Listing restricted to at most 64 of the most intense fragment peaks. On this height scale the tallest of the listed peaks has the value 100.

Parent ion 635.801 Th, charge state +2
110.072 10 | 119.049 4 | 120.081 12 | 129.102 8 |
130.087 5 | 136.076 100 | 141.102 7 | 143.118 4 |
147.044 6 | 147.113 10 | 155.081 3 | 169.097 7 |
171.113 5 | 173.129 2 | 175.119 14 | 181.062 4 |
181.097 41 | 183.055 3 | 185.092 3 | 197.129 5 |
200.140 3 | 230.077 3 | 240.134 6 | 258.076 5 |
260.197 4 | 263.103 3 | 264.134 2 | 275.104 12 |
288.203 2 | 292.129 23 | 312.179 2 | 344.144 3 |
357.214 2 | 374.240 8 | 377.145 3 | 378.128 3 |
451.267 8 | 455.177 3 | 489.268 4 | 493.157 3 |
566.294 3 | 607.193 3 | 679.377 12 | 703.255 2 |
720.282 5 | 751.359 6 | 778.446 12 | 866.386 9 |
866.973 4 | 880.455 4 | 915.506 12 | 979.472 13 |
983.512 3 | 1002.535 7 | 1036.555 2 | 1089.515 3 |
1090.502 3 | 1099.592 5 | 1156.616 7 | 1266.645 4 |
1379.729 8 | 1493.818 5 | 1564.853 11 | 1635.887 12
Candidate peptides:
1. YQIDDFDNIK (99%)
Modified residues: none
Calculated monoisotopic mass: 1269.5877 Da
Intensity explained: 48%
Bond coverage: 7 of 9
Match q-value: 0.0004
Assignments:
120.081,imm(F)
129.102,y1-18
130.087,y1-17
136.076,imm(Y)
147.113,y1
230.077,int. DN
260.197,y2
263.103,int. DF
264.134,a2
275.104,b2-17
292.129,b2
344.144,int. IDD
357.214,y3-17
374.240,y3
377.145,int. FDN
378.128,int. DDF
489.268,y4
493.157,int. DDFD
751.359,y6
866.386,y7
979.472,y8
1089.515,y9-18
1090.502,y9-17

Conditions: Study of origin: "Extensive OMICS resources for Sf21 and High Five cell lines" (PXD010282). Species listed for the study: Spodoptera frugiperda and Trichoplusia ni. Conditions of this sample: strain: Sf21; material: cells; extract: tryptic peptides, high pH reversed-phase prefractionated; method: MaxQuant Andromeda peak list, HCD FTMS. The digestion used trypsin. Where isotope peaks gave a fragment's charge, it was converted to its singly charged m/z.